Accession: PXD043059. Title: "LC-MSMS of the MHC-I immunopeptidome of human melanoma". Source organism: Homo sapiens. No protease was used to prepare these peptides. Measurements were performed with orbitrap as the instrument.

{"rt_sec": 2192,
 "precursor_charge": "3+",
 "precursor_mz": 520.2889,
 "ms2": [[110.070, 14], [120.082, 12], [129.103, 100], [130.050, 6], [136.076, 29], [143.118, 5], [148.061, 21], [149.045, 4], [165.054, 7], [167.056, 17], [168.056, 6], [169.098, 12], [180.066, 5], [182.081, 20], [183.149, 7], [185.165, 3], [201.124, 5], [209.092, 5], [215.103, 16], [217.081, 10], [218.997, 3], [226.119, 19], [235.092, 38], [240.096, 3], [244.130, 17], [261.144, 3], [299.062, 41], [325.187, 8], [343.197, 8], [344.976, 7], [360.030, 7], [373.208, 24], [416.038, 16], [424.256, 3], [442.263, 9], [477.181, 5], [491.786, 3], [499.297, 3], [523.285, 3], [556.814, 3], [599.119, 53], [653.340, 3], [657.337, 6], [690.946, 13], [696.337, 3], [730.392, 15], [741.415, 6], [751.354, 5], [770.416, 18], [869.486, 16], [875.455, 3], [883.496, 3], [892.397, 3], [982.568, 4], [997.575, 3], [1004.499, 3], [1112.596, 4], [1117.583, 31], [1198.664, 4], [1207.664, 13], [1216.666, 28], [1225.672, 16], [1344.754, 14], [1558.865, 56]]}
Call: VDKVLERDQKLSE, probability 99%
Modifications: none
Molecular formula: C66H115N19O24
Calculated monoisotopic mass: 1557.8362 Da
Precursor error: +5.5 ppm
Matched intensity: 26%
Bond coverage: 8 of 12
Measured neutral mass: 1557.845 Da
Order taken from the database: R7-L11
Identified fragments: 235.092 is y2, 1117.583 is y9, 1216.666 is y10, 148.061 is y1, 215.103 is b2, 730.392 is y12(2+), 1344.754 is y11, 217.081 is y2-H2O, 442.263 is b4, 325.187 is b3-H2O, 343.197 is b3, 130.050 is y1-H2O, 1198.664 is y10-H2O, 424.256 is b4-H2O, 1004.499 is y8, 875.455 is y7